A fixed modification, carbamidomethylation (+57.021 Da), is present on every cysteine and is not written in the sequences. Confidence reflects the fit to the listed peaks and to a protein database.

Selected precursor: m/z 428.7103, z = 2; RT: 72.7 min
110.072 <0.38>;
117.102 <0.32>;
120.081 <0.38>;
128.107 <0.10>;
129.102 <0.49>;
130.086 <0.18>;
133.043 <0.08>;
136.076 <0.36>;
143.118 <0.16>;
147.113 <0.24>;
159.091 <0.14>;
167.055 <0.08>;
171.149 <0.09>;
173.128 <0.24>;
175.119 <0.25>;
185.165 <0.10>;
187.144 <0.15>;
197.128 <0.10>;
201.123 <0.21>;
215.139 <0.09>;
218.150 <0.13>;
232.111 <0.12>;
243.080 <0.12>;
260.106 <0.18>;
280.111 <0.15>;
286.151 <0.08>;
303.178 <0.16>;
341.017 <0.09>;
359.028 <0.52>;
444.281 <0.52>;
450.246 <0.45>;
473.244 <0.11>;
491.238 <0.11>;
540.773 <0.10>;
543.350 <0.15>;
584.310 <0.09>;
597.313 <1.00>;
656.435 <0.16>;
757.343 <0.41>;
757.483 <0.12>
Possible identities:
1. VCFFAGR	0.99
Modifications: only the fixed ones
Share of listed intensity explained: 35%
Protein match: Voltage-dependent calcium channel gamma-7 subunit (Cacng7, P62956)
Position in protein: 61-67
Species: Mus musculus
Order taken from the database: A5-G6
Marked peaks:
* 120.081 = F immonium
* 133.043 = C(cam) immonium
* 175.119 = y1
* 232.111 = a2
* 260.106 = b2
* 286.151 = y3-NH3
* 303.178 = y3
* 450.246 = y4
* 597.313 = y5
* 757.343 = y6
Further peaks fit a co-eluting peptide: VTIVPSIK [z=2] - y1 147.113, b2 201.123, y4 444.281, y5 543.350, y6 656.435, y7 757.483

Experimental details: The analysed material came from Mus musculus. Recorded for this sample: genotype: wild type; material: forebrain; extract: integral membrane fraction (carbonate-extracted); time: adult. Digestion protease: trypsin.